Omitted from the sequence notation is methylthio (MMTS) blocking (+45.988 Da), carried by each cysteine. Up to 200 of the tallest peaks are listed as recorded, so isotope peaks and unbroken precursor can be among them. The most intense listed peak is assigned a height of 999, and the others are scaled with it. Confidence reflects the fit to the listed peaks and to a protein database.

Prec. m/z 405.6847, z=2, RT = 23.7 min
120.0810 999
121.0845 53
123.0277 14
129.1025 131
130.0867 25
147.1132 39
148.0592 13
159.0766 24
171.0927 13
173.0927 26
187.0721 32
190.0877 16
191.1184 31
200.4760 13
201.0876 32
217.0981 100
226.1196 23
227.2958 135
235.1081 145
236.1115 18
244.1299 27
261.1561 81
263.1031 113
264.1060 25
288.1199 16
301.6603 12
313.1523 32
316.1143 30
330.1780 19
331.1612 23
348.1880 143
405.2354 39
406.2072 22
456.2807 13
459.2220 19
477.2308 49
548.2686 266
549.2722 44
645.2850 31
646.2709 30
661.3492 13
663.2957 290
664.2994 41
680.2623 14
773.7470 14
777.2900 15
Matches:
1. FDAESNK [confident, 99%]
Theoretical neutral mass: 809.3555 Da; Mass error: -0.9 ppm; Matched intensity: 84%; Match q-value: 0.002; Residues whose order the peaks leave open: none
Peak assignments: 120.0810: F immonium, 121.0845: F immonium 13C, 129.1025: y1-H2O+, 130.0867: y1-NH3+, 147.1132: y1+, 159.0766: int(DA-CO), 173.0927: int(AE-CO), 187.0721: int(DA), 201.0876: int(AE), 235.1081: a2+, 236.1115: a2+ 13C, 244.1299: y2-NH3+, 261.1561: y2+, 263.1031: b2+, 264.1060: b2+ 13C, 288.1199: int(AES), 316.1143: int(DAE), 330.1780: y3-H2O+, 331.1612: y3-NH3+, 348.1880: y3+, 459.2220: y4-H2O+, 477.2308: y4+, 548.2686: y5+, 549.2722: y5+ 13C, 645.2850: y6-H2O+, 646.2709: y6-NH3+, 663.2957: y6+, 664.2994: y6+ 13C

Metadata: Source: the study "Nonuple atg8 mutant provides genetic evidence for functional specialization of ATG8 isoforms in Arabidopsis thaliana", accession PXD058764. Sample origin: Arabidopsis thaliana. Sample details: strain: Col-0; material: seedlings, 7-day-old; extract: streptavidin pull-down of biotinylated proteins, on-bead trypsin digest. enzyme=trypsin. MS2 spectra: HCD, acquired on Orbitrap Exploris 480.